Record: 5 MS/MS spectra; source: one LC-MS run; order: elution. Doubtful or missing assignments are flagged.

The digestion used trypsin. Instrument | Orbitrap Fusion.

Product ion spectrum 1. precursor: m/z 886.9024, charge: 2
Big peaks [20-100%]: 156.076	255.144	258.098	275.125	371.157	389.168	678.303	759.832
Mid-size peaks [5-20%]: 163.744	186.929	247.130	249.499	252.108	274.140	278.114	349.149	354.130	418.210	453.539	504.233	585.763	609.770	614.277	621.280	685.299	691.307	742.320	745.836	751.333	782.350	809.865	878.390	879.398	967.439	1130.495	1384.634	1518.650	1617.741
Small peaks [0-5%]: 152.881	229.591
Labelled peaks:
y1+ 156.076
y2+ 255.144
y3+ 418.210
y11+ 1384.634
b2+ 275.125
b3+ 389.168
b5+ 614.277
b6+ 751.333
b7+ 879.398
b8++ 504.233
b9++ 585.763
b10++ 621.280
b11++ 678.303
b12+ 1518.650
b12++ 759.832
b13+ 1617.741
y13-NH3++ 809.865
b3-H2O+ 371.157
a2+ 247.130
precursor-NH3++ 878.390
int(HN) 252.108
int(NY) 278.114
int(YAN) 349.149
Rank 1: HHNPQHQQYANYVH - 99%
Calculated mass: 1771.7927 Da | Measured neutral mass: 1771.790 Da | Cleavage: one end was not made by the enzyme

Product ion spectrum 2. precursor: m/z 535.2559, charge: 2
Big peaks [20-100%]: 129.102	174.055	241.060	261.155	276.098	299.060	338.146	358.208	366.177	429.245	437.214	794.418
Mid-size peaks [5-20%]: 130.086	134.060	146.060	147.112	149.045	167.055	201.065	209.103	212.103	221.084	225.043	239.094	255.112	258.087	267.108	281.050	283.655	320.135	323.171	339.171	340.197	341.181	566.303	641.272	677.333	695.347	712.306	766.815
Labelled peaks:
y1+ 147.112
y2+ 261.155
y3+ 358.208
y4+ 429.245
y5+ 566.303
y5++ 283.655
y6+ 695.347
y7+ 794.418
b2+ 276.098
b5+ 641.272
b6+ 712.306
y1-H2O+ 129.102
y1-NH3+ 130.086
y3-H2O+ 340.197
y3-NH3+ 341.181
y6-H2O+ 677.333
y6-H2O++ 339.171
b2-H2O+ 258.087
int(HA) 209.103
int(PN) 212.103
int(EH) 267.108
int(EHA-H2O) 320.135
int(EHA) 338.146
int(VEH) 366.177
int(VEHA) 437.214
Rank 1: GW(+31.99)VEHAPNK - 90%
Calculated mass: 1068.4989 Da | Measured neutral mass: 1068.497 Da

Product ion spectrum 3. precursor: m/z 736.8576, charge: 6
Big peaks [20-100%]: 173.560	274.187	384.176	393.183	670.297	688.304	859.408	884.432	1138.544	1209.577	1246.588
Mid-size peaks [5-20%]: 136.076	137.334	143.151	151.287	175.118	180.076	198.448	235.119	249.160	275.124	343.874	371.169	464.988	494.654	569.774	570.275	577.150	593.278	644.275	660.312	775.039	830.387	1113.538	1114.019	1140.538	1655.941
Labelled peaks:
y1+ 175.118
y2+ 274.187
y9+ 1138.544
y9++ 569.774
y10+ 1209.577
y14++ 859.408
y19+++ 775.039
b7+ 688.304
b8++ 393.183
b7-H2O+ 670.297
b8-H2O++ 384.176
a7+ 660.312
int(PH) 235.119
int(HH) 275.124
imm Y 136.076
y9++ M+1 570.275
Rank 1: ASFHSGTPPPFGGASHLYIPAPPHHHPHHHAPQQHQMDVR as its M+1 isotope - 60%
Measured neutral mass: 4415.102 Da (M+1 peak)

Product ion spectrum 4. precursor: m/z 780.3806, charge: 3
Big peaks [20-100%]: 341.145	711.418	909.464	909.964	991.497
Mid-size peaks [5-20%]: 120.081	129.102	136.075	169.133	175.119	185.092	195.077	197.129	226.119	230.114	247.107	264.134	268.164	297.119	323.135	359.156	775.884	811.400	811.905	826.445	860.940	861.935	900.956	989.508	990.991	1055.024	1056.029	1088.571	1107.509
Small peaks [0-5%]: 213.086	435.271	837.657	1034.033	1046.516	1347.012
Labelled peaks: none
Rank 1: none found
Measured neutral mass: 2338.120 Da

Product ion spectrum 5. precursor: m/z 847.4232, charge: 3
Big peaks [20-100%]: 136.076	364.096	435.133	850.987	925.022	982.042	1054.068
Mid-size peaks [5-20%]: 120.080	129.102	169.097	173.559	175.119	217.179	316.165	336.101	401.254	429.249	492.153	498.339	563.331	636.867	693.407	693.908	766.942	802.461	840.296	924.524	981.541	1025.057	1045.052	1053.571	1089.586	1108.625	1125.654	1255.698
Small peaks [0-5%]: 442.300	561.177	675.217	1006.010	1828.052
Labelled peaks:
y1+ 175.119
y4+ 498.339
y10+ 1125.654
y10++ 563.331
y11++ 636.867
y12++ 693.407
y13++ 766.942
y14++ 802.461
y15++ 850.987
y16++ 924.524
y17++ 981.541
y18++ 1025.057
y19++ 1053.571
b3+ 364.096
b4+ 435.133
b5+ 492.153
b8+ 840.296
y10-NH3+ 1108.625
y11-NH3+ 1255.698
y19-NH3++ 1045.052
b6-H2O+ 561.177
b7-H2O+ 675.217
a3+ 336.101
int(PA) 169.097
int(FPA) 316.165
int(PAFI) 429.249
imm F 120.080
imm Y 136.076
y12++ M+1 693.908
y16++ M+1 925.022
y17++ M+1 982.042
y19++ M+1 1054.068
Rank 1: C(+39.99)GYAGSNFPAFIFPSMVGRPIIR - 70%
Measured neutral mass: 2539.248 Da